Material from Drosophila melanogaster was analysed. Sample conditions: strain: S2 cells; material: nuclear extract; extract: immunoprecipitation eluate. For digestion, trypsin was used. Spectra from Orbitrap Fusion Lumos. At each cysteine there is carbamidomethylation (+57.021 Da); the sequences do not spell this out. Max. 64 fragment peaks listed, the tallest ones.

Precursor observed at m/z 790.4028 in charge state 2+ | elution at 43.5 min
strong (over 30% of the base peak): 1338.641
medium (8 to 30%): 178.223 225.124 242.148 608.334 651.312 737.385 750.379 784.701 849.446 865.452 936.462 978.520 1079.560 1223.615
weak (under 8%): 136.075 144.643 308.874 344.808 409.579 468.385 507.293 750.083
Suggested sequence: LQDGSTLQETFNVK (99%)
Chemical formula: C68H110N18O25 | Calculated monoisotopic mass: 1578.7890 Da | Precursor error: +1.3 ppm | Intensity explained: 67% | Backbone bonds with an ion: 8 of 13 | Residues whose order the peaks leave open: L1-Q2, G4-S5, F11-K14
Peaks accounted for: 225.124 [b2-NH3], 242.148 [b2], 507.293 [y4], 608.334 [y5], 737.385 [y6], 865.452 [y7], 978.520 [y8], 1079.560 [y9], 1223.615 [y11], 1338.641 [y12]